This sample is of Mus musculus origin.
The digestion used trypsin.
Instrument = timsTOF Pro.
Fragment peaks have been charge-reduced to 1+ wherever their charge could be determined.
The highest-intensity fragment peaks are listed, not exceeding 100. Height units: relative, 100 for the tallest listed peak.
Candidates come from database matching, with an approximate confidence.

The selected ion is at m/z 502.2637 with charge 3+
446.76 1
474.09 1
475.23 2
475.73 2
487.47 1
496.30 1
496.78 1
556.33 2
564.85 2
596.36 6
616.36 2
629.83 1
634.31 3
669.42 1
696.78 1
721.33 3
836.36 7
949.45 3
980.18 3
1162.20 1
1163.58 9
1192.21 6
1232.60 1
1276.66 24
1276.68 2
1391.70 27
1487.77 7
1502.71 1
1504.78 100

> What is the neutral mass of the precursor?
The calculation (m/z − 1.00728) × 3 returns 1503.769 Da.

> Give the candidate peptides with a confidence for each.
LDIK[hydroxyisobutyryl]LDSEDKDK
Certainty: probable, 90%
Not ruled out: none in contention

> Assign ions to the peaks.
{"475.23": "y8++", "556.33": "b4+", "629.83": "y10-H2O++", "634.31": "y5+", "669.42": "b5+", "721.33": "y6+", "836.36": "y7+", "949.45": "y8+", "1163.58": "y9+", "1276.66": "y10+", "1391.70": "y11+", "1504.78": "precursor+"}

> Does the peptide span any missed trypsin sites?
1 (after K10).

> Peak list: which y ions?
y5, y6, y7, y8, y9, y10 and y11.